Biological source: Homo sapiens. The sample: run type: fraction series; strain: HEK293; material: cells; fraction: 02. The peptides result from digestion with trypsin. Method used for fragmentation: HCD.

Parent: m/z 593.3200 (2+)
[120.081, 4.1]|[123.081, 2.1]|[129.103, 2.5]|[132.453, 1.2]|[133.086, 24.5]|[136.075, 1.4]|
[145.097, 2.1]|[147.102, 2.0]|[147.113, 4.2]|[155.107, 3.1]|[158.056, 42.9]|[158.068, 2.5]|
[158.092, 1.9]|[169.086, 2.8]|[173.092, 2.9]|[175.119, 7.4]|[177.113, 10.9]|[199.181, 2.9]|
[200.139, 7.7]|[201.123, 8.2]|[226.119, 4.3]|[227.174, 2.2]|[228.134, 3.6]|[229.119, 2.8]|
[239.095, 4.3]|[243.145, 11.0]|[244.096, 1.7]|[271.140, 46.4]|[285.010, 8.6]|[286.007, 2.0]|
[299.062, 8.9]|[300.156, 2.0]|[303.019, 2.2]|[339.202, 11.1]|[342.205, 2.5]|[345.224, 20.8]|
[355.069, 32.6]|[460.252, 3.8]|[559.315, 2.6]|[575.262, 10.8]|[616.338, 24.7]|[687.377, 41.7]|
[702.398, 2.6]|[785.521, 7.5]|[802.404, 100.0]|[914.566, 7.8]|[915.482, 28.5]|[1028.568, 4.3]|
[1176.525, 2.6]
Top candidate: (carb)-NLIDAGVDGLR (99%)
Calculated monoisotopic mass: 1184.6150 Da | Precursor mass error: +8.8 ppm | Protein match: Inosine-5'-monophosphate dehydrogenase 1 (IMPDH1, P20839) | Position in protein: 312-322 | Species: Homo sapiens | Precursor neutral mass: 1184.625 Da
Interpreted peaks: 158.06 b1 | 158.09 y1-NH3 | 175.12 y1 | 199.18 internal LI-CO | 201.12 internal ID-CO | 227.17 internal LI | 228.13 internal AGV | 229.12 internal ID | 243.15 a2 | 271.14 b2 | 300.16 y6-NH3^2 | 345.22 y3 | 460.25 y4 | 559.32 y5 | 616.34 y6 | 687.38 y7 | 802.40 y8 | 915.48 y9 | 1028.57 y10